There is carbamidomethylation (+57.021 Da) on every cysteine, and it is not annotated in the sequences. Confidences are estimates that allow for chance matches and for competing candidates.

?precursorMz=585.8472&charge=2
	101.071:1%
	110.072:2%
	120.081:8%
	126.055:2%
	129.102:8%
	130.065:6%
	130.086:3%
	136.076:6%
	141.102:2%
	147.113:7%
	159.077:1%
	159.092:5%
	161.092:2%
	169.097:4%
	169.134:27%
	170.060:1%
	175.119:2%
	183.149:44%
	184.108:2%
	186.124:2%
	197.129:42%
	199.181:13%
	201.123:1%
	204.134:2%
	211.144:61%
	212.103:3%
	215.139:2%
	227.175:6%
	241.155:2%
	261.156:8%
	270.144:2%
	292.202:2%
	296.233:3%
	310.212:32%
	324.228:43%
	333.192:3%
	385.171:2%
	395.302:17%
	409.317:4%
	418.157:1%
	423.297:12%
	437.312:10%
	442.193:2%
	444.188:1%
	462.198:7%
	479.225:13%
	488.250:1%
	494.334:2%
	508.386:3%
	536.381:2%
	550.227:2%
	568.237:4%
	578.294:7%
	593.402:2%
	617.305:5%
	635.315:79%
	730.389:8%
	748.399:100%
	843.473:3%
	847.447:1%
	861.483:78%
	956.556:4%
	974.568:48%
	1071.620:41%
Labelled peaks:
y1 +K: 147.113
y2 +G: 204.134
y6: 578.294
y7 +G: 635.315
y8 +L: 748.399
y9 +I: 861.483
y10 +I: 974.568
y11 +P: 1071.620
b2 +VP: 197.129
b3 +I: 310.212
b4 +I: 423.297
b5 +L: 536.381
b6 +G: 593.402
y1-H2O: 129.102
y1-NH3: 130.086
y2-H2O: 186.124
b3-H2O: 292.202
a2: 169.134
a4: 395.302
a5: 508.386
internal PI-CO: 183.149
internal II-CO: 199.181
internal PI: 211.144
internal II: 227.175
internal PII: 324.228
internal PIIL: 437.312
internal PIILG: 494.334
Shortlist:
1) VPIILGM(ox)GGIGK (confidence 0.75)

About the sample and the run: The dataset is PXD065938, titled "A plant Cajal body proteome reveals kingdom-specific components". Sample source (organism): Nicotiana benthamiana. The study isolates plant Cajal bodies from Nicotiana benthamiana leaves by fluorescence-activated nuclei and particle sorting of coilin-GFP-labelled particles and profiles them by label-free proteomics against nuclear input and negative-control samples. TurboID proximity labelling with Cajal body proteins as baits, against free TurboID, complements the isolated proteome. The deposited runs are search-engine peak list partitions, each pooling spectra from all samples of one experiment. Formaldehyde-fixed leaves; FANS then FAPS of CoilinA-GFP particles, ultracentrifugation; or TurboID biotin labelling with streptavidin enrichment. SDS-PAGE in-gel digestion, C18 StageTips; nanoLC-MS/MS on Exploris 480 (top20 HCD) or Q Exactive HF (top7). Proteins were cut into peptides with trypsin. Processing: isotope clusters collapsed and converted to charge 1; other peaks left as measured.